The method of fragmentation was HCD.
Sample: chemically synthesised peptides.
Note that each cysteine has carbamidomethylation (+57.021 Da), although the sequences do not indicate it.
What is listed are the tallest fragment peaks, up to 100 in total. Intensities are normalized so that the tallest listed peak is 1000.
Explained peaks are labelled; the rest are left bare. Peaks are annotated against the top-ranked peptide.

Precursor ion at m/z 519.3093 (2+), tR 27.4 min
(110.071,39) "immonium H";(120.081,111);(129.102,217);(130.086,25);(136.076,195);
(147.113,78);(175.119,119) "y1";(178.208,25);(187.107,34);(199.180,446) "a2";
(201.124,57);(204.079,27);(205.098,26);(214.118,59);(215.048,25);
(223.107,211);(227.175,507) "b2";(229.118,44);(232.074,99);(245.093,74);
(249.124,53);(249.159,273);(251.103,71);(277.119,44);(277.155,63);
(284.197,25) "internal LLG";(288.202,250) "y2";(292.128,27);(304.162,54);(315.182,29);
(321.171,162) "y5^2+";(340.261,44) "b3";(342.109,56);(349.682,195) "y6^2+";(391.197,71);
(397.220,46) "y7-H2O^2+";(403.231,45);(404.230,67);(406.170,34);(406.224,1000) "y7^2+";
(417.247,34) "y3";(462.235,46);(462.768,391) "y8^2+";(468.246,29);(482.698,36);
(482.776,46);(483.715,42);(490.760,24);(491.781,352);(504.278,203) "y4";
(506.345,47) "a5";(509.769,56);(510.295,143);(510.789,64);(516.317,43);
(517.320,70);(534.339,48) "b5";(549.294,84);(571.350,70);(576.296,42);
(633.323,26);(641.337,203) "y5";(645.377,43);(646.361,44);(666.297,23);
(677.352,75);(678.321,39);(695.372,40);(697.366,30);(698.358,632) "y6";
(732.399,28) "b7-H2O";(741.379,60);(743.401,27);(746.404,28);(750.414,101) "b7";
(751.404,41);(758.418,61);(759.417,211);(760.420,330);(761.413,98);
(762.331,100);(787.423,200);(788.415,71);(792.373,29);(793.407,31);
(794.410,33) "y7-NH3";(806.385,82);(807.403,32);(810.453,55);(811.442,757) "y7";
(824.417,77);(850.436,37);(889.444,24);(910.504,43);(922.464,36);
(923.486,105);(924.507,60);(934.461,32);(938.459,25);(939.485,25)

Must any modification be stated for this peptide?
The answer is no.

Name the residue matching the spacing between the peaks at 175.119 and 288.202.
The peaks are 113.083 apart, matching leucine or isoleucine (L/I) with residue mass 113.084.

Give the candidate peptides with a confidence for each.
  LLLGHSEIR (very strong)

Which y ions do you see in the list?
y1, y2, y3, y4, y5, y6, y7 and y8.

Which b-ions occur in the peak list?
b2, b3, b5 and b7.